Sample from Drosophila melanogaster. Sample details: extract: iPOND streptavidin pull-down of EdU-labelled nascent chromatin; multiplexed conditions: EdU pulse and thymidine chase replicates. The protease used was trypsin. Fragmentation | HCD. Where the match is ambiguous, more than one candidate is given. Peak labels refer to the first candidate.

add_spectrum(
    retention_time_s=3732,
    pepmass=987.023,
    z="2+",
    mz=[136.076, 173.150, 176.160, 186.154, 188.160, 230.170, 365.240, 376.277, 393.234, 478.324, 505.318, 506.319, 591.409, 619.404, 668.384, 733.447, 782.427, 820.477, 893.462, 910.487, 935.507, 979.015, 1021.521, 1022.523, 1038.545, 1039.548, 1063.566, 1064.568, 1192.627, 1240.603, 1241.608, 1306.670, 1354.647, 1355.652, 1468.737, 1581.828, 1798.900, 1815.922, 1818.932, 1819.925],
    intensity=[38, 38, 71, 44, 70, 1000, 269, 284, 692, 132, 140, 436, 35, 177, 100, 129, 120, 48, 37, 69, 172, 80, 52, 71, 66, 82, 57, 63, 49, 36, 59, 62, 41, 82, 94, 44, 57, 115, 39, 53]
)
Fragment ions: immonium Y at 136.076, intact tag at 230.170, a1 at 365.240, y1 at 376.277, b1 at 393.234, a2 at 478.324, y2 at 505.318, b2 at 506.319, a3 at 591.409, b3 at 619.404, y3 at 668.384, b4 at 733.447, y4 at 782.427, b5 at 820.477, y5-NH3 at 893.462, y5 at 910.487, b6 at 935.507, y6-NH3 at 1021.521, y6 at 1038.545, y6 M+1 at 1039.548, b7 at 1063.566, b7 M+1 at 1064.568, y8 at 1240.603, y9 at 1354.647, b10 at 1468.737
Putative peptide: (+229.16)-YILNSDQQNYEK(+229.16)
How sure: 99%
Formula: C82[13C]8H139N19[15N]2O28
Explained intensity: 82%
Bond coverage: 11 of 11
Protein match: NADH dehydrogenase [ubiquinone] 1 beta subcomplex subunit 5, mitochondrial (ND-SGDH, Q9VTU2)
Position in protein: 115-126
Species: Drosophila melanogaster